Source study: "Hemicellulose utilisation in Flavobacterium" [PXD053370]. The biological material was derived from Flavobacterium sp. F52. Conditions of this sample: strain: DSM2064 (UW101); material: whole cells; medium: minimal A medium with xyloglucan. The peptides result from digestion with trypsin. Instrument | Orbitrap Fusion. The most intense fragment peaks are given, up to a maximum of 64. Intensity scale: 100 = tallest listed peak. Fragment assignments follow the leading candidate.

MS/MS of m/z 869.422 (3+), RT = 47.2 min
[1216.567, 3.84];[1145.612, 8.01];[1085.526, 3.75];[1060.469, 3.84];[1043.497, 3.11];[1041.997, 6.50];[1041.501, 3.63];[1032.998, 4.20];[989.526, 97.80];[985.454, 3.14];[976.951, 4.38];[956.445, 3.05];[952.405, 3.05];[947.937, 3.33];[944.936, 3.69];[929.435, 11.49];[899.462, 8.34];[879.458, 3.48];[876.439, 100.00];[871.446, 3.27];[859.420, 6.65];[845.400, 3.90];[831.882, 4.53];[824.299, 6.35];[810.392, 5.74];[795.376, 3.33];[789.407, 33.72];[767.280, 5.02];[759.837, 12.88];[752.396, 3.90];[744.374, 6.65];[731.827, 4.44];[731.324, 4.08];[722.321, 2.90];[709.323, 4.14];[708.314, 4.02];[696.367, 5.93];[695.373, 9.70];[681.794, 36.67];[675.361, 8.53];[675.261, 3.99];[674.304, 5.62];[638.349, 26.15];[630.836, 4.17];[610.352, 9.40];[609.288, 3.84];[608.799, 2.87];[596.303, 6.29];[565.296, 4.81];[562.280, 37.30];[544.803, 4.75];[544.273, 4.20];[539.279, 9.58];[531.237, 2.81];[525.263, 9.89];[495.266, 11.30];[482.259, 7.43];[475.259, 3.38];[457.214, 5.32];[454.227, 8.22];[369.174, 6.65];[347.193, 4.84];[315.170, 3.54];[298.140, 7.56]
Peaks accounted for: 298.140 internal-PAE, 347.193 y3, 369.174 internal-PAEA, 454.227 b5, 475.259 y4, 482.259 internal-PAEAL, 495.266 y9++, 525.263 b6, 539.279 internal-PAEALG, 544.273 y5-H2O, 544.803 y10++, 562.280 y5, 610.352 a7, 638.349 b7, 675.361 y6, 695.373 b8, 752.396 b9, 789.407 y7, 845.400 y16-H2O++, 859.420 y8-NH3, 876.439 y8, 899.462 b10, 947.937 y18-NH3++, 956.445 y18++, 989.526 y9, 1032.998 y20-NH3++, 1041.501 y20++, 1041.997 y20++ 13C, 1085.526 b12, 1145.612 y11, 1216.567 b13
Best match: GVPAEALGGFADMMNGVISNLSQEAK (prob. 99%)
Modified residues: none; Elemental formula: C111H180N30O38S2; Backbone bonds with an ion: 17 of 25; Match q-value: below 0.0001; Order not fixed by the main ion series: G1-E5, A11-D12, M14-N15, E24-K26